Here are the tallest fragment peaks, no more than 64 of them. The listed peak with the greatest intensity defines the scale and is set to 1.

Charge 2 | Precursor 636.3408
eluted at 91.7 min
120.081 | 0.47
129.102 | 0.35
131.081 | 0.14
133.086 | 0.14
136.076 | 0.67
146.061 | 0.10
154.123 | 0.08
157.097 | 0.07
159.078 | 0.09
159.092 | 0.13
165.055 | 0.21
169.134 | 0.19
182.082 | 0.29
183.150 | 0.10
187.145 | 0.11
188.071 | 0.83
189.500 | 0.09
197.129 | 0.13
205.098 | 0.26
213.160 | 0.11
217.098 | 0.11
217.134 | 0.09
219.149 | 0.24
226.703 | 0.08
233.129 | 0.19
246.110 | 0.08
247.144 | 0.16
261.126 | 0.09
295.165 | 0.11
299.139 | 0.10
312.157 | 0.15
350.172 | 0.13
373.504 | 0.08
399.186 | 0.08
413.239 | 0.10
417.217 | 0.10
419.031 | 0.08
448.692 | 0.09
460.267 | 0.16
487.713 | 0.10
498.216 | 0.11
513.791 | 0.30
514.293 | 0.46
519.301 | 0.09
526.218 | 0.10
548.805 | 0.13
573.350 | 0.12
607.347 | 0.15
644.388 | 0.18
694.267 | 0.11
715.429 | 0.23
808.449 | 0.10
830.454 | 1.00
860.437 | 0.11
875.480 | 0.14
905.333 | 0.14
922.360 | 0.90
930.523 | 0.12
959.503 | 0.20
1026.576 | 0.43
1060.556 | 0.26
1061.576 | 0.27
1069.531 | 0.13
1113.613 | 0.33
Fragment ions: {"a2": 131.081, "b2": 159.078, "imm W": 159.092, "y1": 205.098, "b3": 246.110, "int PVD": 312.157, "int SPVD": 399.186, "y3": 460.267, "y9(2+)": 513.791, "y4": 573.350, "y5": 644.388, "y6": 715.429, "y7": 830.454, "y9": 1026.576, "y10": 1113.613}
Possible peptides:
* SASPVDAAIRVW | confident, 99%
Mods: none | Monoisotopic mass: 1270.6670 Da | Error: +0.0 ppm | Intensity explained: 28% | Backbone bonds with an ion: 8 of 11 | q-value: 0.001 | Source protein: Aladin (AAAS, Q9NRG9) | Observed mass: 1270.667 Da | Order not fixed by the main ion series: S1-A2, P4-V5, R10-V11

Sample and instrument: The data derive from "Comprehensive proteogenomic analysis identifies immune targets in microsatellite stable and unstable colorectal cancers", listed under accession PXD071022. The sample analysed here came from Homo sapiens. Experimental condition: material: primary tumor tissue (colon); clinical group: colorectal adenocarcinoma; extract: HLA class I peptides (W6/32 immunoprecipitation). Was there a digestion step? No, the peptides were measured without protease treatment. The mass spectrometer was Orbitrap Ascend.